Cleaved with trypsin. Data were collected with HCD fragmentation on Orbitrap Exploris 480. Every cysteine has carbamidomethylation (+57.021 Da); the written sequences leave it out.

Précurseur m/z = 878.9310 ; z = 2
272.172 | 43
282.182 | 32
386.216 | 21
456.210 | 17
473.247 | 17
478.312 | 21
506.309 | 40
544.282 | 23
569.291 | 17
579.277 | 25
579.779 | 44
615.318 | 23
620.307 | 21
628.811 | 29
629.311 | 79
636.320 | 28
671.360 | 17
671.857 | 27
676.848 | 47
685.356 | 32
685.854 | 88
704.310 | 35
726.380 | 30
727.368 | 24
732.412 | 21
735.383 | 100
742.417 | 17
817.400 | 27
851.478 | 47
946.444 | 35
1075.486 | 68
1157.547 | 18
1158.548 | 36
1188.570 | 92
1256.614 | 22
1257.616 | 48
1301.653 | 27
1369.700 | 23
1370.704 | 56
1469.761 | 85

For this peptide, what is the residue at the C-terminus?
R, that is, arginine.

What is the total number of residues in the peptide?
16 residues.

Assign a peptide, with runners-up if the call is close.
DATPAILEELCASNPR
Assignment confidence: very strong, 99%
Next best: none in contention

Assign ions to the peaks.
735.383 (y13++) | 1188.570 (y10) | 1075.486 (y9) | 272.172 (y2) | 704.310 (y6) | 946.444 (y8) | 282.182 (internal-PAI) | 817.400 (y7) | 1301.653 (y11) | 544.282 (y5) | 386.216 (y3) | 473.247 (y4) | 456.210 (b5) | 569.291 (b6)

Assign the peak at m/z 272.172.
m/z 272.172 represents y2, namely the last 2 residues (PR), charge 1+.

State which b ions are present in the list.
b5 and b6.

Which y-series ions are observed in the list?
y2, y3, y4, y5, y6, y7, y8, y9, y10, y11 and y13.

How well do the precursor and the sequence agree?
The calculated m/z is 878.9304, so the error is +0.7 ppm.